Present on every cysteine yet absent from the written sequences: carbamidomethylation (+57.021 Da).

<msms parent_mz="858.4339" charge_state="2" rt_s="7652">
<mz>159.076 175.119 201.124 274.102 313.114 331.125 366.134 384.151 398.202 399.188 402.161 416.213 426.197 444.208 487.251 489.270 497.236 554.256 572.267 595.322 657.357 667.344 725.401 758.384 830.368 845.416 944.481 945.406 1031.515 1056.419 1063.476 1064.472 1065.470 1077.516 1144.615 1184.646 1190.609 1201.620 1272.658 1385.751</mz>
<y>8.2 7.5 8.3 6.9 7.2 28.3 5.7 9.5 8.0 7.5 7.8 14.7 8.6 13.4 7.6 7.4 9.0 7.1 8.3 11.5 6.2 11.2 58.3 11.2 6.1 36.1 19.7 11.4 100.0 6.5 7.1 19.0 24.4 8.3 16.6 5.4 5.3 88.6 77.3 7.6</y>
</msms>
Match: GTGDIAGISVSYGSLYR
Probability correct: 0.99
PTMs: none; Chemical formula: C75H118N20O26; Monoisotopic mass: 1714.8526 Da; Error: +0.4 ppm; Explained intensity: 68%; Bonds covered: 11 of 16; From protein: Outer membrane protein assembly factor BamA (omp, O67326); Protein positions: 476-492; Residues the ladder does not order: G1-T2, G3-D4, G13-Y16
Assigned peaks:
y1 +R 175.119
y5 595.322
y6 +Y 758.384
y7 +S 845.416
y8 +V 944.481
y9 +S 1031.515
y11 +GI 1201.620
y12 +A 1272.658
y13 +I 1385.751
b2 +GT 159.076
b4 +GD 331.125
b5 +I 444.208
b7 +AG 572.267
b4-H2O 313.114
b5-H2O 426.197
b6-H2O 497.236
b7-H2O 554.256
b8-H2O 667.344
a5 416.213
internal IS 201.124
internal TGD 274.102

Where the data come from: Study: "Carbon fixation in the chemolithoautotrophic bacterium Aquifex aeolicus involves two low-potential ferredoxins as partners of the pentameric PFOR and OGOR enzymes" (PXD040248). Derived from Aquifex aeolicus. The proteins were cleaved with trypsin. The instrument was Q Exactive, and the fragmentation method was HCD.